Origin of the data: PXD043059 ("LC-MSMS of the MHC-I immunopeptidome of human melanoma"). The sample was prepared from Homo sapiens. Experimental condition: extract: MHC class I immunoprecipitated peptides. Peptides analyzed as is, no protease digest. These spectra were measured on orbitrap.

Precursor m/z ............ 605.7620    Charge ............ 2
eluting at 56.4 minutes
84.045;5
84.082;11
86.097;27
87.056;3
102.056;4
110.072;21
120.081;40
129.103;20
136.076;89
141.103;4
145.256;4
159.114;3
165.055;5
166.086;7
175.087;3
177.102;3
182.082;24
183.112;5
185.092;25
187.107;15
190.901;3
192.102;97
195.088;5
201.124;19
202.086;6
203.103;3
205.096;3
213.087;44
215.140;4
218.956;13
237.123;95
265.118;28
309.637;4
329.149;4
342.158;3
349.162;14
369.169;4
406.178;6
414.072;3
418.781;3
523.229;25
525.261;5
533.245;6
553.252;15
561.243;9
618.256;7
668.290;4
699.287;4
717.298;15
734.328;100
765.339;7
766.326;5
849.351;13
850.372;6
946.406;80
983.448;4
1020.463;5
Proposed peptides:
#1 YTPDPNHGFY 99%
Molecular formula: C57H71N13O17; Mass error: +0.3 ppm; Explained intensity: 66%; Bonds covered: 6 of 9; From protein: GPI-anchor transamidase component PIGT (PIGT, Q969N2); Taxon: Homo sapiens; Order not fixed by the main ion series: Y1-T2, P5-N6, H7-G8
Peak identities: Imm-N (87.06), Imm-H (110.07), Imm-F (120.08), Imm-Y (136.08), int(GF-CO) (177.10), y1 (182.08), int(PD-CO) (185.09), int(HG) (195.09), int(GF) (205.10), int(PD) (213.09), a2 (237.12), b2 (265.12), y2 (329.15), int(HGF) (342.16), int(PNH) (349.16), y4 (523.23), int(PNHGF) (553.25), int(PDPNH) (561.24), y6-NH3 (717.30), y6 (734.33), y7 (849.35), y8 (946.41)